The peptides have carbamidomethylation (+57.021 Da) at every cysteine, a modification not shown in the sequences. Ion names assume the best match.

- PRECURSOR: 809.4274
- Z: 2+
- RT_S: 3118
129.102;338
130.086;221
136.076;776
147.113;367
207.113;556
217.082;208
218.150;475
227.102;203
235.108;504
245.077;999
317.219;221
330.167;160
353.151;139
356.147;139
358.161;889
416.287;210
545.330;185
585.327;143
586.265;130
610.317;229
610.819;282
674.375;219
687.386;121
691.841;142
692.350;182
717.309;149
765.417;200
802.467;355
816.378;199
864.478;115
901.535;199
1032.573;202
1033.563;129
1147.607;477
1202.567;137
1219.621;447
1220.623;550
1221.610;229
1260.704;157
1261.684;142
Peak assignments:
  147.113 y1
  218.150 y2
  317.219 y3
  416.287 y4
  545.330 y5
  674.375 y6
  802.467 y7
  901.535 y8
  1032.573 y9
  1147.607 y10
  687.386 y12(2+)
  245.077 b2
  358.161 b3
  586.265 b5
  717.309 b6
  816.378 b7
  1202.567 b10
  129.102 y1-H2O
  130.086 y1-NH3
  691.841 b12-H2O(2+)
  217.082 a2
  330.167 a3
Peptide: DEIIDMVKEEVVAK
Confidence: 0.99
Mods: none; Formula: C70H120N16O25S; Calculated mass: 1616.8331 Da; Precursor mass error: +4.4 ppm; Matched intensity: 56%; Bond coverage: 12 of 13; Source protein: U6 snRNA-associated Sm-like protein LSm4 (LSM4, Q9Y4Z0); Protein positions: 73-86; Taxon: Homo sapiens; Residues the ladder does not order: D1-E2

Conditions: Origin (species): Homo sapiens. MS/MS fragmentation: HCD.